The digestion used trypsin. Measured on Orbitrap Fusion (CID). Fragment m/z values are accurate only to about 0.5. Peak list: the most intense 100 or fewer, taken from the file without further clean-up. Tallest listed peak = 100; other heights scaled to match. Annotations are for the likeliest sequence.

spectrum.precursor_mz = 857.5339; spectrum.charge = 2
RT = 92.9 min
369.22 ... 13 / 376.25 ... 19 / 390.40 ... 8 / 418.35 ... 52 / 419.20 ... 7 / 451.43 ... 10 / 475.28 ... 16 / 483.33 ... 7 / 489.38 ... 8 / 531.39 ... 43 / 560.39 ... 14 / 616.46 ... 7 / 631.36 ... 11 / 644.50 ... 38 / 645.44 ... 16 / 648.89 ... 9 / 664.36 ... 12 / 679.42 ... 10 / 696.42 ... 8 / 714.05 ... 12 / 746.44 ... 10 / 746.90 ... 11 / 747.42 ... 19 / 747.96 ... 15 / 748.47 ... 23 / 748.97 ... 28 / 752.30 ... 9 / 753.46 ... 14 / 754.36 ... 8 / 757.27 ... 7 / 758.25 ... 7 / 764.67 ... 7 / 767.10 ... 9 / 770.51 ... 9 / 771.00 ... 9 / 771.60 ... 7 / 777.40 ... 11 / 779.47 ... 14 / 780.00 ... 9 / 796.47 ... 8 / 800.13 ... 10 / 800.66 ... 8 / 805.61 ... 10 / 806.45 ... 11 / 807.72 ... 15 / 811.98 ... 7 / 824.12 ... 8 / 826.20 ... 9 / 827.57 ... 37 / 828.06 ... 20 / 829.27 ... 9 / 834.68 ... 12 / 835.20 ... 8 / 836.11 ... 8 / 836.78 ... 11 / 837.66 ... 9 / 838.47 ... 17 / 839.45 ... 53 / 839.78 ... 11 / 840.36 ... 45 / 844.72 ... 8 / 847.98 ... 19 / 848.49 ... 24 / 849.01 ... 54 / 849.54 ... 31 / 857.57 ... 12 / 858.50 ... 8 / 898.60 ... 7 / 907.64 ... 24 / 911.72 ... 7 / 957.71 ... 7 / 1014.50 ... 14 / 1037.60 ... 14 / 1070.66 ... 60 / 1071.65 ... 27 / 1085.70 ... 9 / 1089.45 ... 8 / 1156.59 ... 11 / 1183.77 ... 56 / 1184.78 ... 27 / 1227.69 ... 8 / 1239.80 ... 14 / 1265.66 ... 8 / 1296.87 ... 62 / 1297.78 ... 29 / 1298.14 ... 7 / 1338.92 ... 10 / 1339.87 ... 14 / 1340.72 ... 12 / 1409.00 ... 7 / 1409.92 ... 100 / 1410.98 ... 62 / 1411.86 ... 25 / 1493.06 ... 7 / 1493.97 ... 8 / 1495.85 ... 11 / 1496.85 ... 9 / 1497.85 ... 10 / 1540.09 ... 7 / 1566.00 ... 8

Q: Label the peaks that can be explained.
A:
  376.25 y3
  390.40 a1
  418.35 b1
  419.20 b1 13C
  475.28 y4
  531.39 b2
  616.46 a3
  644.50 b3
  645.44 b3 13C
  807.72 b4
  849.01 precursor-H2O++
  907.64 y5
  1070.66 y6
  1071.65 y6 13C
  1183.77 y7
  1184.78 y7 13C
  1239.80 b5
  1296.87 y8
  1297.78 y8 13C
  1338.92 b6
  1409.00 b7-NH3
  1540.09 b8

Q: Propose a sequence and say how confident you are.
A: (itraq8)-LLIYK(itraq8)VSNR
ID confidence: 99%
Runners-up: none close

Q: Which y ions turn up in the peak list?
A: y3, y4, y5, y6, y7 and y8.